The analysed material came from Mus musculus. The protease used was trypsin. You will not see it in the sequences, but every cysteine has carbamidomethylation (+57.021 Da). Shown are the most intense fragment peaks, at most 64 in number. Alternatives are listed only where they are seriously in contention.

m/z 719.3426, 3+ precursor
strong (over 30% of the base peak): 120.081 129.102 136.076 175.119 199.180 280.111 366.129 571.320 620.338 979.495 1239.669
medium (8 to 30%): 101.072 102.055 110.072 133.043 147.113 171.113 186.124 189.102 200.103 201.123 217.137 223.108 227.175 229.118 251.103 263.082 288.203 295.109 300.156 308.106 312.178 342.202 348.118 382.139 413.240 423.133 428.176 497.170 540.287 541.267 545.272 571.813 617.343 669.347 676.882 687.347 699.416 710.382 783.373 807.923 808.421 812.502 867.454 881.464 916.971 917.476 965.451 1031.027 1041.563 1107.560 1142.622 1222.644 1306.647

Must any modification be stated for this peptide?
The answer is no.

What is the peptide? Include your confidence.
CFDSYMIPTNDLKPGELR
Probability: 99%

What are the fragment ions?
102.055 = imm E, 120.081 = imm F, 133.043 = a1, 136.076 = imm Y, 175.119 = y1, 201.123 = int. DL-CO, 223.108 = int. SY-CO, 229.118 = int. DL, 251.103 = int. SY, 280.111 = a2, 288.203 = y2, 295.109 = int. YM, 300.156 = int. GEL, 308.106 = b2, 348.118 = int. DSY-H2O, 366.129 = int. DSY, 423.133 = b3, 428.176 = int. PTND, 497.170 = int. DSYM, 571.320 = y5, 571.813 = y10^2+, 620.338 = y11^2+, 676.882 = y12^2+, 699.416 = y6, 812.502 = y7, 867.454 = y15^2+, 1041.563 = y9, 1142.622 = y10, 1222.644 = y11-NH3, 1239.669 = y11

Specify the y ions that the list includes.
y1, y2, y5, y6, y7, y9, y10, y11, y12 and y15.

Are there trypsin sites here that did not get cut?
It has none.